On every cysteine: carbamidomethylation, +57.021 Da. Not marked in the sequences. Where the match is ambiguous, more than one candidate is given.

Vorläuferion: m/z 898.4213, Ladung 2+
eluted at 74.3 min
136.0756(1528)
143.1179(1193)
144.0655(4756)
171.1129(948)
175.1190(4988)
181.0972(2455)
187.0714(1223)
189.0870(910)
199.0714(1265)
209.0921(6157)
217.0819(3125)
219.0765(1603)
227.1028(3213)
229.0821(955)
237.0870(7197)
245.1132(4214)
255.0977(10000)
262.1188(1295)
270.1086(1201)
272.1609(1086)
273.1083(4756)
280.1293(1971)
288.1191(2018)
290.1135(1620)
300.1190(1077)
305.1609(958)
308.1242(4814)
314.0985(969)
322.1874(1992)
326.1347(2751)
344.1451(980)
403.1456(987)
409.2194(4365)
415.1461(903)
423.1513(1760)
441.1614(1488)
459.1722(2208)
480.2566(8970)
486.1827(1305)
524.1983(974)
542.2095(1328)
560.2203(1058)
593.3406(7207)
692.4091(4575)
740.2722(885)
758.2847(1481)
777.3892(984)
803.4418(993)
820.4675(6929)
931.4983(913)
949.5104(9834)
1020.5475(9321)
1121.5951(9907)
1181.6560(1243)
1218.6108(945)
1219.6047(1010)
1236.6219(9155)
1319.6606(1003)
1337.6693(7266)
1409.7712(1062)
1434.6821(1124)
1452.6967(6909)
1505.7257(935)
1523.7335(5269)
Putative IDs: {"(+42.01)-ETADTDTAEQVIASFR": "near certain"}
Mods: acetylation on the N-terminus
Formula: C75H118N20O31
Theoretical neutral mass: 1794.8272 Da
Error: +0.5 ppm
Matched intensity: 77%
Bond coverage: 14 of 15
From protein: Alpha-actinin-2 (ACTN2, P35609)
Protein's organism: Homo sapiens
Order taken from the database: E1-T2
Identified fragments:
y1 +R 175.1190
y2 +F 322.1874
y3 +S 409.2194
y4 +A 480.2566
y5 +I 593.3406
y6 +V 692.4091
y7 +Q 820.4675
y8 +E 949.5104
y9 +A 1020.5475
y10 +T 1121.5951
y11 +D 1236.6219
y12 +T 1337.6693
y13 +D 1452.6967
y14 +A 1523.7335
b2 +(+42.01)-ET 273.1083
b3 +A 344.1451
b4 +D 459.1722
b5 +T 560.2203
y2-17 305.1609
y7-17 803.4418
y8-18 931.4983
y11-18 1218.6108
y11-17 1219.6047
y12-18 1319.6606
y13-18 1434.6821
y14-18 1505.7257
b2-18 255.0977
b3-18 326.1347
b4-18 441.1614
b5-18 542.2095
b7-18 758.2847
a1 144.0655
a2 245.1132
int. AD 187.0714
int. DT-28 189.0870
int. DT-18 199.0714
int. DT 217.0819
int. TAD-18 270.1086
int. IAS 272.1609
int. TAD 288.1191
int. ADTD 403.1456

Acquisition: Material from Homo sapiens was analysed. Sample details: clinical group: histologically normal; time: fetal; material: heart; extract: SDS-PAGE gel protein fractionation; method: gel fractionation, LTQ Orbitrap Velos; fraction: 09. Proteins were proteolysed with trypsin. The spectra were recorded with HCD fragmentation.